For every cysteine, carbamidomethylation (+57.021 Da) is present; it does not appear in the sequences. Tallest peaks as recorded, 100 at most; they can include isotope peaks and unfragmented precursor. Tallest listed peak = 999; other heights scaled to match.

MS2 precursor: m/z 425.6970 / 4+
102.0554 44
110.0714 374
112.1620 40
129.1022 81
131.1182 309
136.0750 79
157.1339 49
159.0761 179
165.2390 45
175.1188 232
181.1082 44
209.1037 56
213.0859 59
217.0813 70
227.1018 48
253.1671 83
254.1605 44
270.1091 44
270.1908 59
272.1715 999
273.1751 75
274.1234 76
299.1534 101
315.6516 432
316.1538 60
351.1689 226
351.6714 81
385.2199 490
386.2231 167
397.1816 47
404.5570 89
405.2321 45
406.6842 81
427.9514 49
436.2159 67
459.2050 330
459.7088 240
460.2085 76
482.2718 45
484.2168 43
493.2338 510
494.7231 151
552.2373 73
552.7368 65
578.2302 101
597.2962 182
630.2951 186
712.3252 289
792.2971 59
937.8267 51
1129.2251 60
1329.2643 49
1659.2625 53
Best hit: LRDPDDASEAHGSSSR
Est. probability: 99%
Modifications: none; Chemical formula: C66H106N24O29; Mass error: +1.8 ppm; Explained intensity: 67%; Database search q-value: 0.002; Neutral mass: 1698.759 Da; Residues whose order the peaks leave open: L1-R2, S8-E9
Fragment matches:
immonium E	102.0554
immonium H	110.0714
internal AS	159.0761
y1	175.1188
internal AH-CO	181.1082
internal AH	209.1037
internal DP	213.0859
internal SE	217.0813
b2-NH3	253.1671
b2	270.1908
b5^2+	299.1534
y6^2+	315.6516
y6^2+ iso1	316.1538
y7^2+	351.1689
y7^2+ iso1	351.6714
b3	385.2199
b3 iso1	386.2231
y8-H2O^2+	406.6842
y4	436.2159
y9^2+	459.2050
y9^2+ iso1	459.7088
y9^2+ iso2	460.2085
b4	482.2718
internal RDPD	484.2168
y5	493.2338
y10^2+	494.7231
y11^2+	552.2373
y11^2+ iso1	552.7368
b5	597.2962
y6	630.2951
b6	712.3252

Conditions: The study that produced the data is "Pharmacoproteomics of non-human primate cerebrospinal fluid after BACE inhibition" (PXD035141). The specimen is from Macaca mulatta. Pharmacoproteomics of rhesus macaque cerebrospinal fluid after a single oral dose of the BACE inhibitor MBI-4 or vehicle, to find in vivo BACE1 substrates. CSF was sampled before dosing and at 12 and 24 h after dosing, with three animals per dose level. Sample conditions: material: cerebrospinal fluid. Proteolytic enzyme: trypsin. Measured on Q Exactive (HCD).